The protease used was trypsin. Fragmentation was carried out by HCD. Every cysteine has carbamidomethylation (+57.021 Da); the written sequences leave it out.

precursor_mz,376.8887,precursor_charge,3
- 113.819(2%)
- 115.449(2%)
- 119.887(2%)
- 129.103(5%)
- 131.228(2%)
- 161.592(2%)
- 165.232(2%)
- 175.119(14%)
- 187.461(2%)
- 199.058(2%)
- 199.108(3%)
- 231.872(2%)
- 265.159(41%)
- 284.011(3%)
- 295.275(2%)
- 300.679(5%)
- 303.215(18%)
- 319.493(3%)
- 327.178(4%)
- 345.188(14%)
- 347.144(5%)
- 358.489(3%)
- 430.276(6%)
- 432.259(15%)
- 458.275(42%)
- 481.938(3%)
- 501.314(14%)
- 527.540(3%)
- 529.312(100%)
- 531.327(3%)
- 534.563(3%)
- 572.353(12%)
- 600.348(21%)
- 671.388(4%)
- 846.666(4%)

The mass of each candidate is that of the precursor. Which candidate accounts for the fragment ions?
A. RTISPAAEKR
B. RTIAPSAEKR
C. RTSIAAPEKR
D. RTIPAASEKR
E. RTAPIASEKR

C
b and y ion matches: 5 for A, 3 for B, 10 for C, 3 for D and 3 for E.

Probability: 0.99
Assigned peaks: 175.119 -> y1; 265.159 -> b5 2+; 300.679 -> b6 2+; 303.215 -> y2; 327.178 -> b3-H2O; 345.188 -> b3; 430.276 -> a4; 432.259 -> y3; 458.275 -> b4; 501.314 -> a5; 529.312 -> b5; 572.353 -> a6; 600.348 -> b6; 671.388 -> y6